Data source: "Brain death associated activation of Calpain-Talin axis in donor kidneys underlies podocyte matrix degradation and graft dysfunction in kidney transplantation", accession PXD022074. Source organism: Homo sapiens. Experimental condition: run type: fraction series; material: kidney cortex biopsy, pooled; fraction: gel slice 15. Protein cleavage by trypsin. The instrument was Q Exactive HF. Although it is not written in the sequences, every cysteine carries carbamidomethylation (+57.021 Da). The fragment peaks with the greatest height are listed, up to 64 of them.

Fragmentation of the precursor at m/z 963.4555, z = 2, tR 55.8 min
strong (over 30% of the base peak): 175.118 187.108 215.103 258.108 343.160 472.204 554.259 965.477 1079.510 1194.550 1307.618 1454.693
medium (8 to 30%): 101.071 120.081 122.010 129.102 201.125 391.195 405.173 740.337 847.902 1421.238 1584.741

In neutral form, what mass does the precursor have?
1924.896 Da, where the mass equals 2 times (m/z − 1.00728).

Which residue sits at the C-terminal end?
Arginine, written R.

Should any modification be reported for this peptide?
No, there is none to report.

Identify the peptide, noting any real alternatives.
{"DVQEFIDNPKWYTDR": 0.99}

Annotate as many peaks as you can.
101.071: imm. Q
120.081: imm. F
175.118: y1
187.108: a2
215.103: b2
258.108: int(QE)
343.160: b3
391.195: y3
405.173: int(QEF)
472.204: b4
554.259: y4
740.337: y5
847.902: y13-NH3²⁺
965.477: y7
1079.510: y8
1194.550: y9
1307.618: y10
1454.693: y11

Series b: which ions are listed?
b2, b3 and b4.

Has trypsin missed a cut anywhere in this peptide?
1, located after K10.

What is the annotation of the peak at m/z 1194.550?
m/z 1194.550 is labelled y9, which refers to the last 9 residues (DNPKWYTDR), charge 1+.

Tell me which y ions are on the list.
y1, y3, y4, y5, y7, y8, y9, y10 and y11.